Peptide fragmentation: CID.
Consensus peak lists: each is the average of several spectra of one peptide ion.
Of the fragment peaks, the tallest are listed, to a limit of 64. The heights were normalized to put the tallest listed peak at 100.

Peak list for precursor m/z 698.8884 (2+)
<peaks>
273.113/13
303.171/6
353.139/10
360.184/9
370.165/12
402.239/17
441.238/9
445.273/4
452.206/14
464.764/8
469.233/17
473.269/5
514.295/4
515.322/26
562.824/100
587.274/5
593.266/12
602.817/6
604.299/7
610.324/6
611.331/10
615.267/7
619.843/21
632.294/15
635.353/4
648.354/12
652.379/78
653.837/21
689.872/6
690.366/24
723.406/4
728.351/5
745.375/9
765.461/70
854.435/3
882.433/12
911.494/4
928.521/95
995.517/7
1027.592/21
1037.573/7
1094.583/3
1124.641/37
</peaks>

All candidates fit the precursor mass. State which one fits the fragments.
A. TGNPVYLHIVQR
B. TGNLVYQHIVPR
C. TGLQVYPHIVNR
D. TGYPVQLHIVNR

The answer is A.

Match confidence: 99%
Peak identities: b3 = 273.113, y2 = 303.171, b4-NH3 = 353.139, int. PVY = 360.184, b4 = 370.165, y3 = 402.239, a5 = 441.238, b5-NH3 = 452.206, y7 2+ = 464.764, b5 = 469.233, int. PVYL = 473.269, y8 2+ = 514.295, y4 = 515.322, y9 2+ = 562.824, b11-H2O 2+ = 602.817, a6 = 604.299, int. PVYLH = 610.324, y10-NH3 2+ = 611.331, b6-NH3 = 615.267, y10 2+ = 619.843, b6 = 632.294, y5-NH3 = 635.353, y11 2+ = 648.354, y5 = 652.379, precursor-H2O 2+ = 689.872, precursor-NH3 2+ = 690.366, int. PVYLHI = 723.406, b7-NH3 = 728.351, b7 = 745.375, y6 = 765.461, a8 = 854.435, b8 = 882.433, y7-NH3 = 911.494, y7 = 928.521, b9 = 995.517, y8 = 1027.592, b10 = 1094.583, y9 = 1124.641